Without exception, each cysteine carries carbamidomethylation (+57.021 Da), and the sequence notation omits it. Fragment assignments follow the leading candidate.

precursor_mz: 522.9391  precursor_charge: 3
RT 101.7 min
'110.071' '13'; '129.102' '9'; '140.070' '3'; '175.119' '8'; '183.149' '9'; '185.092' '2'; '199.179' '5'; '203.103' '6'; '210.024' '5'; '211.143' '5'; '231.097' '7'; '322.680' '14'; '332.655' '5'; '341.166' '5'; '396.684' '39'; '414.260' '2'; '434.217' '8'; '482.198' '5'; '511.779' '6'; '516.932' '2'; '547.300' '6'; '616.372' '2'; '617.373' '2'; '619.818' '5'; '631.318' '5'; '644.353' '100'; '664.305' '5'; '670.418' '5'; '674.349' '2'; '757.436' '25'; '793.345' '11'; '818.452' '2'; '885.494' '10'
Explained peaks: [(175.119, "y1+ +R"), (434.217, "y3+ +QM"), (547.300, "y4+ +L"), (644.353, "y5+ +P"), (322.680, "y5++"), (757.436, "y6+ +L"), (885.494, "y7+ +Q"), (511.779, "y8++ +H"), (619.818, "y10++ +SE"), (664.305, "b6-H2O+"), (332.655, "b6-H2O++"), (793.345, "b7-NH3+"), (396.684, "b7-H2O++"), (516.932, "precursor-H2O+++"), (183.149, "LP-CO internal"), (211.143, "LP internal"), (482.198, "SEHQ internal"), (110.071, "Imm-H")]
Candidates: {"QTVSEHQLPLQMR": "99%"}
Mods: none
Chemical formula: C66H111N21O21S
Precursor error: -1.9 ppm
Matched intensity: 82%
Protein match: Ferrochelatase (hemH, Q88PV4)
Position in protein: 142-154
Organism: Pseudomonas putida

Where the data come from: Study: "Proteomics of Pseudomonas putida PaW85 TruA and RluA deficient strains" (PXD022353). Sample from Pseudomonas putida KT2440. Sample details: strain: PaW85 (KT2440 isogenic); material: whole cells; genotype: wild type; medium: M9 glucose + casamino acids; time: mid-log phase. The digest was prepared with trypsin. Acquisition instrument: LTQ Orbitrap XL.